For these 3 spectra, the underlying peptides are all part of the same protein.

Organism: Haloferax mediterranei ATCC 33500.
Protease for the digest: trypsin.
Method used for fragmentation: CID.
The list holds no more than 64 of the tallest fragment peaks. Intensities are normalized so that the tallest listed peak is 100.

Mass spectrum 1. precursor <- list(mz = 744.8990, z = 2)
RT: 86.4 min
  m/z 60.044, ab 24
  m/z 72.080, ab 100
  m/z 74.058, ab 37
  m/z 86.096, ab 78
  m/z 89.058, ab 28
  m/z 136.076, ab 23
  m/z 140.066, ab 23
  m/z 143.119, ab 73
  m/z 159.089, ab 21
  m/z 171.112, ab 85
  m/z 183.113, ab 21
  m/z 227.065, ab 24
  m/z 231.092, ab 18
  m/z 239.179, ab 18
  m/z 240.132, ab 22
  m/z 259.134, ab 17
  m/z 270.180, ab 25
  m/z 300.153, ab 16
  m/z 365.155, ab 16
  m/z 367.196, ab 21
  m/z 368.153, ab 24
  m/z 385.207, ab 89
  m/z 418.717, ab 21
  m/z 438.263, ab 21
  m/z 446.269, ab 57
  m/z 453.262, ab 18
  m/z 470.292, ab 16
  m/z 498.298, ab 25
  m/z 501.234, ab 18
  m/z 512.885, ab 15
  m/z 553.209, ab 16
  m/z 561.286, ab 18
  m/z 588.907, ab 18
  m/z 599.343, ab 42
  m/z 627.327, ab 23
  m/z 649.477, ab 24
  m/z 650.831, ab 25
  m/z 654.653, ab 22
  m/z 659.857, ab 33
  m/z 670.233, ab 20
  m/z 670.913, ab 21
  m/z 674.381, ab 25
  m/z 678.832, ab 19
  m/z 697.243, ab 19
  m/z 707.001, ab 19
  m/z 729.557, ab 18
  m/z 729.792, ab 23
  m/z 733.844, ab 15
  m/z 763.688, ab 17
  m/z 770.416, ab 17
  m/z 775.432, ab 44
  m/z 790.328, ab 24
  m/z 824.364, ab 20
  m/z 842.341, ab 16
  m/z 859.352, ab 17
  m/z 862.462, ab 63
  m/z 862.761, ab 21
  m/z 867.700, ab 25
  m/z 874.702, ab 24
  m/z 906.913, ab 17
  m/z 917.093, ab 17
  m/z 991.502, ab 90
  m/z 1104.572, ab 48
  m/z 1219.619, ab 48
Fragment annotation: 446.27 = y4, 674.38 = y6 +ID, 775.43 = y7 +T, 862.46 = y8 +S, 991.50 = y9 +E, 1104.57 = y10 +I, 1219.62 = y11 +D, 659.86 = y12(2+) +V, 171.11 = b2 +GL, 270.18 = b3 +V, 385.21 = b4 +D, 498.30 = b5 +I, 627.33 = b6 +E, 650.83 = y12-H2O(2+), 367.20 = b4-H2O, 143.12 = a2, 470.29 = a5, 60.04 = immonium S, 72.08 = immonium V, 74.06 = immonium T, 86.10 = immonium L/I
Candidate: GLVDIESTIDGITR
Estimated probability: 99%
Alternatives: nothing close

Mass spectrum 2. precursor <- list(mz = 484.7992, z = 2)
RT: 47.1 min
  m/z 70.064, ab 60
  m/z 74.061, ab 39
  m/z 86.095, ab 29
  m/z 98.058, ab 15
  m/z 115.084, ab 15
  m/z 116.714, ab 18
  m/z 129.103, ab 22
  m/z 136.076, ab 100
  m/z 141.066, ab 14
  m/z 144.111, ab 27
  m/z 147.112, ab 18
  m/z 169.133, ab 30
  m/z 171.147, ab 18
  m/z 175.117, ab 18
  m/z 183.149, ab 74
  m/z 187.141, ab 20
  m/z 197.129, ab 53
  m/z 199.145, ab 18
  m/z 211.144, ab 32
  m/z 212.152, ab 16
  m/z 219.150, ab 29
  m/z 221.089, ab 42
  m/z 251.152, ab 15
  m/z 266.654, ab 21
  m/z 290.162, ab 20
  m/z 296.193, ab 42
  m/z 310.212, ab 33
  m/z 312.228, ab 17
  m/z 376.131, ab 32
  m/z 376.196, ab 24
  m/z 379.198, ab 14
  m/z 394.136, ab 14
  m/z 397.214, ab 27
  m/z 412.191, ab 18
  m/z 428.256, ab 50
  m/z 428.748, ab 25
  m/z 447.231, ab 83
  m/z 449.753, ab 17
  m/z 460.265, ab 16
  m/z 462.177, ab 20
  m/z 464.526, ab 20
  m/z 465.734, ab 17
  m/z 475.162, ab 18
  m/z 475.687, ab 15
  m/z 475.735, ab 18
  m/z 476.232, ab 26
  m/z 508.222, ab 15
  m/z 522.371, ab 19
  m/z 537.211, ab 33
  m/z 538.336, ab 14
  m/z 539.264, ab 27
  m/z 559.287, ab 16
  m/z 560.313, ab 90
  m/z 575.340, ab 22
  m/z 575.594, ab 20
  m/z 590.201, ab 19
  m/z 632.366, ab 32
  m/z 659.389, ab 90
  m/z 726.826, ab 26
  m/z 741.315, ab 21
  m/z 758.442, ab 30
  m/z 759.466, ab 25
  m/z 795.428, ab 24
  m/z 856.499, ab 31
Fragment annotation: 175.12 = y1 +R, 376.20 = y4 +GGS, 447.23 = y5 +A, 560.31 = y6 +I, 659.39 = y7 +V, 758.44 = y8 +V, 428.26 = y9(2+) +P, 211.14 = b2 +LP, 310.21 = b3 +V, 522.37 = b5 +VI, 183.15 = a2, 312.23 = internal-VVI, 70.06 = immonium P, 86.10 = immonium L/I
Candidate: LPVVIAGGSR
Estimated probability: 99%
Alternatives: nothing close

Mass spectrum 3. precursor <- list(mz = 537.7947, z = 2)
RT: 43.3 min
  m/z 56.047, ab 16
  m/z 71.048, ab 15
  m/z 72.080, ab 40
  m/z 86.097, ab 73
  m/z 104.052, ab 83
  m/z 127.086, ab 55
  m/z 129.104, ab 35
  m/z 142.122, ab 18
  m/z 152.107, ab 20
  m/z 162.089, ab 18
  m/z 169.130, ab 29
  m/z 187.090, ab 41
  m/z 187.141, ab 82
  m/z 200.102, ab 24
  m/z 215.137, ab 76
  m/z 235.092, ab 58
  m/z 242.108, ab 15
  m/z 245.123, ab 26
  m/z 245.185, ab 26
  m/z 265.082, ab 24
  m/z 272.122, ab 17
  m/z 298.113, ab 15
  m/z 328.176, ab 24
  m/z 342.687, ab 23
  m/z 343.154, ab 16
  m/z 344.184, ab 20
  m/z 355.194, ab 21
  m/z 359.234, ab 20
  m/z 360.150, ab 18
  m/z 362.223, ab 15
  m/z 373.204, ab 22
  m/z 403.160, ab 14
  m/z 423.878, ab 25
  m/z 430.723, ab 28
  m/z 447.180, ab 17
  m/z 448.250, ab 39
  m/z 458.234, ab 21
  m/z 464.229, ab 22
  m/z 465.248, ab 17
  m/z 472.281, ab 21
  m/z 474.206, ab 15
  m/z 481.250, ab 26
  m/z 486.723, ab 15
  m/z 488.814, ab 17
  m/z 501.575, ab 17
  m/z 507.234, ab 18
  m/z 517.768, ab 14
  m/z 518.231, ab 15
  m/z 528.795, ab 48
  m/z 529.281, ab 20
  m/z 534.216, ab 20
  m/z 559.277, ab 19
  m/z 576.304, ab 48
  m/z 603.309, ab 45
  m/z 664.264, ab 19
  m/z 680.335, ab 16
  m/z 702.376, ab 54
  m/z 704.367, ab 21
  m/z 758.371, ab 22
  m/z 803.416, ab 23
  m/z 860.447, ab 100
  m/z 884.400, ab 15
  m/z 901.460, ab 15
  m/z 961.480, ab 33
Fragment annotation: 359.23 = y3 +ALR, 603.31 = y5 +ED, 702.38 = y6 +V, 803.42 = y7 +T, 860.45 = y8 +G, 430.72 = y8(2+), 961.48 = y9 +T, 481.25 = y9(2+), 215.14 = b2 +LT, 373.20 = b4 +GT, 472.28 = b5 +V, 342.69 = y6-H2O(2+), 355.19 = b4-H2O, 187.14 = a2, 528.80 = p-H2O(2+), 529.28 = p-NH3(2+), 72.08 = immonium V, 86.10 = immonium L/I
Candidate: LTGTVEDALR
Estimated probability: 99%
Alternatives: nothing close

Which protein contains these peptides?
2-amino-3,7-dideoxy-D-threo-hept-6-ulosonate synthase (fbaB, I3R2L2).

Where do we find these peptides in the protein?
GLVDIESTIDGITR (36-49), LTGTVEDALR (93-102), LPVVIAGGSR (194-203).

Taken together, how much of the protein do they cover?
They account for 34 of the protein's 266 residues (13%).